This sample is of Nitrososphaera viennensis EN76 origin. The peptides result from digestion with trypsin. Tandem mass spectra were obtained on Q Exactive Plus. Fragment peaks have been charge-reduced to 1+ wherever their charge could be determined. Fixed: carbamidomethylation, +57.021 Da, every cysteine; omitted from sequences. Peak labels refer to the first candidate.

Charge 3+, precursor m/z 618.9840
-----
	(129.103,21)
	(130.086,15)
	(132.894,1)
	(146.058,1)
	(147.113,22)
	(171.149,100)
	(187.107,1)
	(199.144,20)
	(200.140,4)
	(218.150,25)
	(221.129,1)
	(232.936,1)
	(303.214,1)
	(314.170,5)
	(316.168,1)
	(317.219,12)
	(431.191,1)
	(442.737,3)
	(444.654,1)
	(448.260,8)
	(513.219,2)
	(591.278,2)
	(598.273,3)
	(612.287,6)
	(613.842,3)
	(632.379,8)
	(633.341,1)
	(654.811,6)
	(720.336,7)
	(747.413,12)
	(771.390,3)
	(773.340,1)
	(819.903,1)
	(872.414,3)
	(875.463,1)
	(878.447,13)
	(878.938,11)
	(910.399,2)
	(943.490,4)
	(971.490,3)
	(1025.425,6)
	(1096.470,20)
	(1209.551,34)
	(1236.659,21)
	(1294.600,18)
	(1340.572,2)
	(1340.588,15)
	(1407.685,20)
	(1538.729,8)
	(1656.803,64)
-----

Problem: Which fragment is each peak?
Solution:
ion	m/z
y1 +K	147.113
y2 +A	218.150
y3 +V	317.219
y4 +M	448.260
y6 +AL	632.379
y7 +D	747.413
y8^2 +H	442.737
y11^2 +RSV	613.842
y14^2 +EAD	771.390
y15 +D	1656.803
y16^2 +V	878.447
b2 +VV	199.144
b3 +D	314.170
b8	872.414
b9 +V	971.490
b11^2 +HD	612.287
b12 +A	1294.600
b13 +L	1407.685
b14 +M	1538.729
y1-H2O	129.103
y1-NH3	130.086
y2-H2O	200.140
y15-H2O^2	819.903
a2	171.149
a9	943.490
SV internal	187.107
ALM internal	316.168

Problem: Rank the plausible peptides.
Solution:
1) VVDEADRSVHDALMVAK 99%

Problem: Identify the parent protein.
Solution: Archaeal thermosome (thsA, A0A060HVX6), residues 387 to 403.